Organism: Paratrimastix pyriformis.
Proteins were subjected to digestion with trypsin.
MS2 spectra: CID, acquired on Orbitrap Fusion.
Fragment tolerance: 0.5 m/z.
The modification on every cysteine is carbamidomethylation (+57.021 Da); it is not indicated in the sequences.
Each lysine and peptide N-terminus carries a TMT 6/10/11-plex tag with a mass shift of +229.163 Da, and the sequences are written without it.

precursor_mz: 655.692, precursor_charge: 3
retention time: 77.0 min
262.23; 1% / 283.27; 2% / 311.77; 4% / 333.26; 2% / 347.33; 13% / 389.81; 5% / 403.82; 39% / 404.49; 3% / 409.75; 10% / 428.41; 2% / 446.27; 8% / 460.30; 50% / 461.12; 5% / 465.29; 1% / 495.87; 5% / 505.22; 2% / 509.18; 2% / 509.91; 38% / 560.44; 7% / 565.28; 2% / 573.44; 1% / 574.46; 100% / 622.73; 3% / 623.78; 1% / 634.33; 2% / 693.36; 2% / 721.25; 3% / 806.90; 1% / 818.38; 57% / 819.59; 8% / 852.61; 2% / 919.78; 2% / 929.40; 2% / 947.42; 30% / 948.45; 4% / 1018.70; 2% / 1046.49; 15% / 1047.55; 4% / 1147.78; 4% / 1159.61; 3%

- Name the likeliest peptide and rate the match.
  {"VVHGALLVEPSENESR": "99%"}

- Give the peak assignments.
  b9++ at 574.46, y7 at 818.38, b7++ at 460.30, b6++ at 403.82, b8++ at 509.91, y8 at 947.42, y9 at 1046.49, b5++ at 347.33, y7++ at 409.75, b4++ at 311.77, y8 isotope at 948.45, b9 at 1147.78, y9 isotope at 1047.55, y10 at 1159.61, y6 at 721.25, b7 at 919.78, y8-H2O at 929.40, y5 at 634.33, b14++ at 852.61, b8 at 1018.70, y4 at 505.22, y2 at 262.23

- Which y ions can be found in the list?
  y2, y4, y5, y6, y7, y8, y9 and y10.